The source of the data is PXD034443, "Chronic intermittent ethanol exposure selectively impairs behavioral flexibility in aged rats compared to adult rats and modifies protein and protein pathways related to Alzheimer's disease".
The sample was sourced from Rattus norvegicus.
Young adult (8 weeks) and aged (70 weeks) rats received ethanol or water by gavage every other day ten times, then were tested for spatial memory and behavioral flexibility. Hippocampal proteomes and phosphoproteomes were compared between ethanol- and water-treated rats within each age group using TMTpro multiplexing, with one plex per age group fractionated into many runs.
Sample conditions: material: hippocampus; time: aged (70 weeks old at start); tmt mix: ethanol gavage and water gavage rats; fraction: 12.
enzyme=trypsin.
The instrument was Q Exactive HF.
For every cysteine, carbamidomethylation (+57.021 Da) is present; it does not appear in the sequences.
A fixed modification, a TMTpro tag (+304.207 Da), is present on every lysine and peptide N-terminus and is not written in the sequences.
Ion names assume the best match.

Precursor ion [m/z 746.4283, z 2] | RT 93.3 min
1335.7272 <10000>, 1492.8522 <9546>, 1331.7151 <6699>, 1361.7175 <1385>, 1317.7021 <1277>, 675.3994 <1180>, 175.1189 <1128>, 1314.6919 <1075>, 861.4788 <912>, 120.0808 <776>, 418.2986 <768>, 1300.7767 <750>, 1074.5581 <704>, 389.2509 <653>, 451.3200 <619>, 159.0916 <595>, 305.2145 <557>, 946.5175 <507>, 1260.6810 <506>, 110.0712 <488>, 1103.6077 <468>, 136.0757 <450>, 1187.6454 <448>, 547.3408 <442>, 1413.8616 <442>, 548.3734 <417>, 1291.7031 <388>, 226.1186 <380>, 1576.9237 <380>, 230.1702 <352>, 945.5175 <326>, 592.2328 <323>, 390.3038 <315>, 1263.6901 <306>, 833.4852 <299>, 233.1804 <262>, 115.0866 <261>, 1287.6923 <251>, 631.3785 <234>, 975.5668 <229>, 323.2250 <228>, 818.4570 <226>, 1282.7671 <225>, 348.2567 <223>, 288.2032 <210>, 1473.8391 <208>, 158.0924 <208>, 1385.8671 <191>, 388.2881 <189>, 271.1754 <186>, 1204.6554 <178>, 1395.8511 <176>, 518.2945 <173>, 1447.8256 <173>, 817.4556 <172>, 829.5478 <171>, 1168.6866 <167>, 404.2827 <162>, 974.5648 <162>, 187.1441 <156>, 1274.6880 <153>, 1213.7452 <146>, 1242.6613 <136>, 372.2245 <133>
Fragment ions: 158.0924 -> y1-NH3, 159.0916 -> immonium W, 175.1189 -> y1, 271.1754 -> y2-NH3, 288.2032 -> y2, 305.2145 -> tag ion, 372.2245 -> y3-NH3, 389.2509 -> y3, 390.3038 -> a1, 418.2986 -> b1, 518.2945 -> y4, 547.3408 -> b2, 631.3785 -> y5, 675.3994 -> b3, 817.4556 -> y6, 833.4852 -> a4, 861.4788 -> b4, 945.5175 -> y7, 974.5648 -> b5, 1074.5581 -> y8, 1103.6077 -> b6, 1204.6554 -> b7
Putative peptide: LEQWLETLR
Reliability: 99%
Modified residues: only the fixed ones
Chemical formula: C62[13C]7H111N15[15N]2O19
Theoretical neutral mass: 1490.8418 Da
Precursor mass error: +0.2 ppm
Share of listed intensity explained: 19%
Bond coverage: 8 of 8
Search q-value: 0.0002
From protein: LIM domain kinase 1 (Limk1, P53669)
Residues: 600-608
Organism: Rattus norvegicus
Observed mass: 1490.842 Da